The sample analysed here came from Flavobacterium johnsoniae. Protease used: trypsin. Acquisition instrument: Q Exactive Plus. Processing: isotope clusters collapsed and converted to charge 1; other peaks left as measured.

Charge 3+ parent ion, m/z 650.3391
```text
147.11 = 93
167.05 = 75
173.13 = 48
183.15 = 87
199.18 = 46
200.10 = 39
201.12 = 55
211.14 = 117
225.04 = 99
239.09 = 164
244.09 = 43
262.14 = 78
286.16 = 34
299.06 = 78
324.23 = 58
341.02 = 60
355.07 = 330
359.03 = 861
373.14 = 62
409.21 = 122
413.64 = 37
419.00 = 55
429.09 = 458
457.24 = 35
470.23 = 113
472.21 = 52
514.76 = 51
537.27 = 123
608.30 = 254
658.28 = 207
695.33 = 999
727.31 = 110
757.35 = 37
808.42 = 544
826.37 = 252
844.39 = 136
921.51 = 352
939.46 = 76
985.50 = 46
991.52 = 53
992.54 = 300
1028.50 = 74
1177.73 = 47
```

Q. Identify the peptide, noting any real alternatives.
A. {"VWDQEVSIALLSAQFDK": "very high, 99%"}

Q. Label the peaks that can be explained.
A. 695.33 (y6+), 808.42 (y7+), 921.51 (y8+), 992.54 (y9+), 608.30 (y5+), 826.37 (b7-H2O+), 658.28 (b5+), 844.39 (b7+), 537.27 (y4+), 409.21 (y3+), 147.11 (y1+), 262.14 (y2+), 939.46 (b8-H2O+), 1028.50 (b9+), 373.14 (int. DQE), 201.12 (int. SI), 173.13 (int. SI-CO), 244.09 (int. DQ), 200.10 (int. AQ), 757.35 (b6+), 286.16 (b2+)

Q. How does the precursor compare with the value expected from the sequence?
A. Taking 650.3387 as the calculated m/z, the error equals +0.7 ppm.